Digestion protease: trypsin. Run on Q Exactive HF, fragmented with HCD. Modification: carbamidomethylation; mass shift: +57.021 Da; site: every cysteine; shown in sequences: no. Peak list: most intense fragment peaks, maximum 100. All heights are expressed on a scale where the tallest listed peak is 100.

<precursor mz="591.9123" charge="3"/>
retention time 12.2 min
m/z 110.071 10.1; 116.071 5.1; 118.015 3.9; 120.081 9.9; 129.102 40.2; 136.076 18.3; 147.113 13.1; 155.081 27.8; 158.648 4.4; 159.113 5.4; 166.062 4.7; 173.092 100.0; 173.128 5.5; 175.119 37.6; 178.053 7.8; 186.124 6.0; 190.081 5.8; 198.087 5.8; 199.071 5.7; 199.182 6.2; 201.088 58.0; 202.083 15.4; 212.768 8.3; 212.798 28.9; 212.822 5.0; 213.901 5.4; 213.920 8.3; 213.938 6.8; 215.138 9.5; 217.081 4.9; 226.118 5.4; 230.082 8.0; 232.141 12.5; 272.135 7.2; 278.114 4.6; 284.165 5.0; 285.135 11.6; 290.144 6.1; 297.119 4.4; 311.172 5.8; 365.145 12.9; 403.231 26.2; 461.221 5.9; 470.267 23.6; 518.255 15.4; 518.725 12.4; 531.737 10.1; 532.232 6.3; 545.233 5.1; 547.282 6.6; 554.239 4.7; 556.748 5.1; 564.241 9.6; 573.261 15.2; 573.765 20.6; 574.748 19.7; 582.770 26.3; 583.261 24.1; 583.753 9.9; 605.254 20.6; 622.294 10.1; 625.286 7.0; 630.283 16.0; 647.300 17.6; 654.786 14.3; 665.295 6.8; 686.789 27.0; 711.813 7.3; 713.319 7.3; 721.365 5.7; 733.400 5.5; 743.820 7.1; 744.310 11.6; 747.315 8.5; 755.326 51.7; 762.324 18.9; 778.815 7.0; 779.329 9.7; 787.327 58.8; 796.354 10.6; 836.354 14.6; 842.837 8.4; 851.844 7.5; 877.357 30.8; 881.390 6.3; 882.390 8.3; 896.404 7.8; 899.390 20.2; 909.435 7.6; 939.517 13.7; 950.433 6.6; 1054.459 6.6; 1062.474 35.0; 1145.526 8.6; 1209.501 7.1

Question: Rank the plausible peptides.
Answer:
  AESNYM(+15.99)GKDDEDLDR: 0.99

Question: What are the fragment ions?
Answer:
Imm-Y	136.076
a2	173.092
y1	175.119
internal GK	186.124
internal ES-H2O	199.071
b2	201.088
internal SN	202.083
internal ES	217.081
y2-H2O	272.135
internal NY	278.114
y2	290.144
internal SNY	365.145
y3	403.231
y4	518.255
y9²⁺	531.737
y10-CH4SO²⁺	573.261
y10-CH4SO²⁺+i	573.765
y10²⁺	605.254
y5-NH3	630.283
y5	647.300
y11-CH4SO²⁺	654.786
y11²⁺	686.789
y12-CH4SO²⁺	711.813
y12²⁺	743.820
y6-H2O	744.310
y13-CH4SO²⁺	755.326
y6	762.324
y13-NH3²⁺	778.815
y13²⁺	787.327
y14-H2O²⁺	842.837
y14²⁺	851.844
y7	877.357
y9	1062.474
y10	1209.501

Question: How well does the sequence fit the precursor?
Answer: The m/z calculates to 591.9126, so the error is -0.5 ppm.

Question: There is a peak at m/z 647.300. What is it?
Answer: m/z 647.300 = y5; the last 5 residues (EDLDR), charge 1+.

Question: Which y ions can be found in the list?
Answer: y1, y2, y3, y4, y5, y6, y7, y9, y10, y11, y12, y13 and y14.